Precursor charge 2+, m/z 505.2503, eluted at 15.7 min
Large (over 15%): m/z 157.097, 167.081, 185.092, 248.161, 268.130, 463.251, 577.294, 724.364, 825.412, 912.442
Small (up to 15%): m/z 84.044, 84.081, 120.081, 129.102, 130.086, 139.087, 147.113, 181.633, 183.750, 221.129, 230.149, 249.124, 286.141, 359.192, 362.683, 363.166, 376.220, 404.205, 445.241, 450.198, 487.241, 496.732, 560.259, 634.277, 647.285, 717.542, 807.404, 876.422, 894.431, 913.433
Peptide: PSTFNSQTK
Reliability: 0.99
Molecular formula: C43H68N12O16 | Calculated monoisotopic mass: 1008.4876 Da | Precursor mass error: -1.6 ppm | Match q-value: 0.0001 | From protein: Cysteine-rich repeat secretory protein 38 (CRRSP38, Q9LRJ9) | Location: 157-165 | Specificity: one end was not made by the enzyme | Order not shown by the fragments: none
Assignments: 147.11: y1 | 248.16: y2 | 376.22: y3 | 463.25: y4 | 577.29: y5 | 724.36: y6 | 362.68: y6 2+ | 825.41: y7 | 912.44: y8 | 185.09: b2 | 286.14: b3 | 634.28: b6 | 129.10: y1-H2O | 130.09: y1-NH3 | 230.15: y2-H2O | 359.19: y3-NH3 | 445.24: y4-H2O | 807.40: y7-H2O | 404.21: y7-H2O 2+ | 894.43: y8-H2O | 167.08: b2-H2O | 268.13: b3-H2O | 157.10: a2 | 221.13: internal TF-CO | 249.12: internal TF | 363.17: internal TFN | 450.20: internal STFN | 84.04: immonium Q-NH3 | 84.08: immonium K-NH3 | 120.08: immonium F

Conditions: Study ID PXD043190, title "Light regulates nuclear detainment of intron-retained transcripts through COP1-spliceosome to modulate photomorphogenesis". Material from Arabidopsis thaliana was analysed. Recorded for this sample: genotype: DCS1 overexpression (YFP tag); treatment: immunoprecipitation bait DCS1 (YFP tag). Cleavage enzyme: trypsin. Spectra were recorded on Orbitrap Fusion using HCD fragmentation.